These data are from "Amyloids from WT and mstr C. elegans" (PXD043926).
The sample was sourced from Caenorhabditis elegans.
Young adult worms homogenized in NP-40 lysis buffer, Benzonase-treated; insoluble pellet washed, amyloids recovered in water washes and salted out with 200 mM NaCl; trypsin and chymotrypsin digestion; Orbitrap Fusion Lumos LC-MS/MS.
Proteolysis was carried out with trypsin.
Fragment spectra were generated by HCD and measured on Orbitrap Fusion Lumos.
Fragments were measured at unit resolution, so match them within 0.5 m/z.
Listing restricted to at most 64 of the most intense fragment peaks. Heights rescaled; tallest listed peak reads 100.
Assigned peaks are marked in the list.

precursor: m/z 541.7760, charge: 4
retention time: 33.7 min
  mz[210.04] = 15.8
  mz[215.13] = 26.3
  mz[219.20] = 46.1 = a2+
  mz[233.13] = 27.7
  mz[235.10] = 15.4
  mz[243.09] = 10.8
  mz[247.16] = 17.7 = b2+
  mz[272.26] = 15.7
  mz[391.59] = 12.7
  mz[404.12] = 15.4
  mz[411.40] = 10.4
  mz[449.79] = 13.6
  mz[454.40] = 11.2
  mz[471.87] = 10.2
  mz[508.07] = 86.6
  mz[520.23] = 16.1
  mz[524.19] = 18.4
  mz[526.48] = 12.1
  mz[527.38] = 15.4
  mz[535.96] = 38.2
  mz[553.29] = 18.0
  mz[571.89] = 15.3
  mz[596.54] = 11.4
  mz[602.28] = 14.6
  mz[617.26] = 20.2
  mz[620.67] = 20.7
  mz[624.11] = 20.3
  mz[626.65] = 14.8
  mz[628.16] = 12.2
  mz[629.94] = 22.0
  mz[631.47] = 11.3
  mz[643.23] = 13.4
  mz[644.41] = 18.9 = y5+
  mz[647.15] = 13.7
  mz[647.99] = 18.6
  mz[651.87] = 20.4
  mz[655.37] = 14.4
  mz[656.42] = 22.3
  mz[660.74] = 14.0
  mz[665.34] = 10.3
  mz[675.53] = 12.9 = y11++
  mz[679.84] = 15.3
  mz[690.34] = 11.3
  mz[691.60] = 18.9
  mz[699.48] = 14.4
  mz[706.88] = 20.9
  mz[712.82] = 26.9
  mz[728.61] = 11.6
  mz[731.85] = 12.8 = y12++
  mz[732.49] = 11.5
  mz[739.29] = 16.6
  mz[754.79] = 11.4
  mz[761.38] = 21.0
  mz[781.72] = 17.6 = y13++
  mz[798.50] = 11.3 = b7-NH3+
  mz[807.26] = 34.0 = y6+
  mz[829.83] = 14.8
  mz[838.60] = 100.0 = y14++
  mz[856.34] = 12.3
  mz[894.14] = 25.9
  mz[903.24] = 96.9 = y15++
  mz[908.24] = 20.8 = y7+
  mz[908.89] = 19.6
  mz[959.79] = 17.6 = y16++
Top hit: VFLENVIRDAVTYC(cam)EHAK 0.99
PTMs: carbamidomethylation on C14; Elemental formula: C96H150N26O29S; Theoretical neutral mass: 2163.0783 Da; Error: -1.6 ppm; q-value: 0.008; Protein: Histone H4 (his-1, P62784); Precursor neutral mass: 2163.075 Da; Order not fixed by the main ion series: V1-F2, R8-V11, C14-K18